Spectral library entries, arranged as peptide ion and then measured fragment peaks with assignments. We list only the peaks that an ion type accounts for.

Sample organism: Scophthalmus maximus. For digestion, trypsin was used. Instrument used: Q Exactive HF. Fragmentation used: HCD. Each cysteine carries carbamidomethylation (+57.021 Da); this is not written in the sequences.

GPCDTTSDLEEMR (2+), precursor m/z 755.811
127.087	717	a2
133.043	376	imm C(cam)
155.082	436	b2
175.119	122	y1
258.090	87	int PC
287.116	135	a3
297.099	49	b3-18
306.159	216	y2
315.112	479	b3
373.117	198	int PCD
430.139	323	b4
435.202	198	y3
513.173	106	b5-18
531.186	162	b5
564.245	181	y4
614.224	83	b6-18
632.231	60	b6
677.329	320	y5
718.297	72	y12-18^2+
727.299	373	y12^2+
746.807	269	parent-18^2+
792.355	281	y6
879.388	735	y7
980.436	919	y8
1063.473	66	y9-18
1081.484	781	y9
1178.504	109	y10-18
1196.511	999	y10
1338.534	84	y11-18
1339.529	91	y11-18 M+1
1356.544	692	y11
Estimated confidence: 99%

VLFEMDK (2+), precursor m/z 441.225
120.081	177	imm F
129.102	99	y1-18
130.087	52	y1-17
147.113	120	y1
185.165	857	a2
213.160	230	b2
233.165	45	int LF-28
244.129	29	y2-18
249.124	66	int FE-28
261.159	38	int LF
262.140	208	y2
277.118	178	int FE
335.149	21	y5^2+
390.202	38	int LFE
393.181	303	y3
504.212	72	y4-18
522.221	185	y4
669.291	999	y5
782.376	375	y6
Estimated confidence: 99%

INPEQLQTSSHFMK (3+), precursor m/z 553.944
110.071	226	imm H
120.081	204	imm F
129.102	236	y1-18
130.086	117	y1-17
147.113	370	y1
199.107	262	int PE-28
200.139	242	a2
211.108	330	b2-17
227.103	464	int PE
228.134	554	b2
278.152	144	y2
355.162	412	int PEQ
425.221	166	y3
468.245	127	int PEQL
478.232	210	y12^3+
478.570	219	y12^3+ M+1
595.294	187	y10-17^2+
649.310	159	y5
708.344	171	y12-17^2+
716.848	999	y12^2+
736.347	269	y6
837.393	524	y7
948.430	173	y8-17
965.463	425	y8
1078.531	286	y9
1206.590	161	y10
Estimated confidence: 99%

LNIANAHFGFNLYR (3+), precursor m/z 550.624
110.071	440	imm H
120.080	696	imm F
136.076	400	imm Y
175.119	258	y1
200.140	393	a2
211.109	404	b2-17
228.134	999	b2
527.268	234	y8^2+
619.817	256	y10^2+
655.325	491	y11^2+
703.356	296	y12-17^2+
711.866	727	y12^2+
712.370	735	y5
768.893	305	y13^2+
769.393	775	y6
916.469	672	y7
1053.539	234	y8
Estimated confidence: 99%

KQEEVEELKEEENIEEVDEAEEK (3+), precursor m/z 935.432
129.102	999	y1-18
147.113	160	y1
240.134	148	b2-17
276.155	239	y2
476.235	167	y4
605.278	230	y5
614.317	196	b5
621.813	168	b10^2+
686.334	144	b11^2+
720.306	317	y6
743.359	177	b6
750.857	187	b12^2+
807.881	184	b13^2+
819.372	231	y7
864.421	236	b14^2+
872.399	236	b7
910.417	127	y15^2+
929.436	442	parent-18^3+
948.414	358	y8
985.482	440	b8
993.461	137	b16^2+
1077.460	856	y9
1100.517	183	b18^2+
1190.547	217	y10
1191.534	143	b20-18^2+
1274.580	261	y21^2+
1304.591	266	y11
1330.097	230	y22-17^2+
1433.612	150	y12
1562.682	144	y13
1691.713	133	y14
Estimated confidence: 99%